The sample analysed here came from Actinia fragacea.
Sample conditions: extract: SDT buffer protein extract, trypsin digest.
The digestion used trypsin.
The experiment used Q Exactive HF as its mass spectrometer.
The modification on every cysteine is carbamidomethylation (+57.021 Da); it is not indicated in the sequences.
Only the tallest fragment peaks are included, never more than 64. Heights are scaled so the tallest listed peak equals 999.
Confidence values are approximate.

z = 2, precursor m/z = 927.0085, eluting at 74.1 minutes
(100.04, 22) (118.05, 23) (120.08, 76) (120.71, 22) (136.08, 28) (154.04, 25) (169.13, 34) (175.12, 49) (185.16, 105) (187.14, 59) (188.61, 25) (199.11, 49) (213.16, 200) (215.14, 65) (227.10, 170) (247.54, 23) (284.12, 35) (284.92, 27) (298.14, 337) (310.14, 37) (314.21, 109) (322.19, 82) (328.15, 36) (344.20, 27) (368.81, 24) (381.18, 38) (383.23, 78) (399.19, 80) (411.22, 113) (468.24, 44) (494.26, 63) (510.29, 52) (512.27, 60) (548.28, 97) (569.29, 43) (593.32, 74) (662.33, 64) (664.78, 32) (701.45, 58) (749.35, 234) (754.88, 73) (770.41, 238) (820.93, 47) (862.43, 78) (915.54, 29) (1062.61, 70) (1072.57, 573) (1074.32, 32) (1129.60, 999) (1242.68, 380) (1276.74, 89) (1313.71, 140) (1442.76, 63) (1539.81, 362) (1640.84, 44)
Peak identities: y1 +R at 175.12; y2 +F at 322.19; y4 +PE at 548.28; y5 +N at 662.33; y6 +S at 749.35; y7 +L at 862.43; y9 +PL at 1072.57; y10 +G at 1129.60; y11 +L at 1242.68; y12 +A at 1313.71; y13 +E at 1442.76; y14 +P at 1539.81; y14 2+ at 770.41; y15 +T at 1640.84; y15 2+ at 820.93; b2 +VL at 213.16; b3 +T at 314.21; b6-H2O at 593.32; a2 at 185.16; internal-LT-CO at 187.14; internal-TP at 199.11; internal-LT at 215.14; internal-PE at 227.10; internal-PEA at 298.14; internal-TPE-H2O at 310.14; internal-TPE at 328.15; internal-TPEA at 399.19; internal-PEAL at 411.22; internal-PEALG at 468.24; imm F at 120.08
Match: VLTPEALGPLLSNPEFR [0.99]
Monoisotopic mass: 1852.0094 Da
Bond coverage: 13 of 16
Protein: Proteasomal ubiquitin receptor ADRM1-A-like isoform X1 (LOC116292149, A0A6P8HFS6)
Stretches of unproven order: V1-L2, P9-L10, P14-E15